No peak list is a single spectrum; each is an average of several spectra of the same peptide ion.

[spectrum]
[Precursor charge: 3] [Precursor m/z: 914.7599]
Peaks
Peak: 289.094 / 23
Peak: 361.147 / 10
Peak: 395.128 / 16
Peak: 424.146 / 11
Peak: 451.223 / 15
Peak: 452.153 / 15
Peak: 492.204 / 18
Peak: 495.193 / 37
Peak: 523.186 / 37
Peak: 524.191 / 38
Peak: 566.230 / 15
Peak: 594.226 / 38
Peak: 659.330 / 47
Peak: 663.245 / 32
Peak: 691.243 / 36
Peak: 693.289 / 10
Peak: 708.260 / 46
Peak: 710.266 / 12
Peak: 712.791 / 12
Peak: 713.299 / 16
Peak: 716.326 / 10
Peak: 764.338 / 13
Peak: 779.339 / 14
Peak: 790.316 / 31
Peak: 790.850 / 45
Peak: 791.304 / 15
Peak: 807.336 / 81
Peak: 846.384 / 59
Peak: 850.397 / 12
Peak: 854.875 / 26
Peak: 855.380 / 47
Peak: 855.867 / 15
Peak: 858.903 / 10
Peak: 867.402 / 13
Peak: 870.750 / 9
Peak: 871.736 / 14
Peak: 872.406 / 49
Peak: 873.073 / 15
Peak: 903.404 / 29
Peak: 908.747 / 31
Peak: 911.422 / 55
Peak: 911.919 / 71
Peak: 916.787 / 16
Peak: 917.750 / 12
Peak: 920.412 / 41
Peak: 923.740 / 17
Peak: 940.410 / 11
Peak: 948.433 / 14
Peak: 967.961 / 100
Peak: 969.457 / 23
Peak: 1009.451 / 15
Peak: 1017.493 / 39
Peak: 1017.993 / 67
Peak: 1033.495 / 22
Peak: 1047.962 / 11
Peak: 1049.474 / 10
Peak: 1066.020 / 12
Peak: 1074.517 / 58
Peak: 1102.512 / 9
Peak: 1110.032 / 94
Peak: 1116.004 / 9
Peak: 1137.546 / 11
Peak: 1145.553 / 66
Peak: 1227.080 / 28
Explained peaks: 807.336 (b8), 911.919 (y15++), 1017.993 (y17++), 846.384 (y7), 855.380 (y14++), 708.260 (b7), 790.850 (y13++), 920.412 (b9), 594.226 (b6), 523.186 (b5), 495.193 (a5), 691.243 (b7-NH3), 790.316 (b8-NH3), 908.747 (precursor-H2O+++), 903.404 (b9-NH3), 289.094 (b3), 1033.495 (b10), 492.204 (y4), 713.299 (y12++ 13C), 395.128 (C(cam)YA internal), 566.230 (a6), 855.867 (y14++ 13C), 1009.451 (y8), 452.153 (b4), 779.339 (a8), 867.402 (b16++), 1066.020 (y18-H2O++), 712.791 (y12++), 1137.546 (y20-NH3++), 940.410 (b17-NH3++), 858.903 (b16-NH3++)
First choice: AGC(cam)YAANVIIQ(deam)RPGC(cam)TYPEKPDFN [0.98]
Theoretical neutral mass: 2741.2578 Da
Explained intensity: 51%
Order taken from the database: A1-C3, P13-T16, P18-K20, P21-N24

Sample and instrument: The sample comes from Zea mays. Dissociation method: CID.